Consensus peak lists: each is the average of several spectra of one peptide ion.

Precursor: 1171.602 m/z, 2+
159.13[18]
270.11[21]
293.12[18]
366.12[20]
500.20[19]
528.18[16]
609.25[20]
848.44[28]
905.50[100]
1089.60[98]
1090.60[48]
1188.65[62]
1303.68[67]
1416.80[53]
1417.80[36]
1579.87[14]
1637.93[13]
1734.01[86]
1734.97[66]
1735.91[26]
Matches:
  FFAGDAPGYLDVALGGFIGWLR | strong
Molecular formula: C114H160N26O28 | Cleavages seen: 9 of 21 | Order not fixed by the main ion series: F1-A3, G4-A6, P7-G8, A13-L14, G16-R22
Labelled peaks: 159.13 is imm. W, 270.11 is y2-H2O, 366.12 is b3, 609.25 is b6, 848.44 is y7, 905.50 is y8, 1089.60 is y10, 1090.60 is y10 M+1, 1188.65 is y11, 1303.68 is y12, 1416.80 is y13, 1417.80 is y13 M+1, 1579.87 is y14, 1734.01 is y16, 1734.97 is y16 M+1

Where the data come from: The sample was prepared from Zea mays. The fragments were produced by HCD. Expect fragment mass errors of up to 0.5 m/z.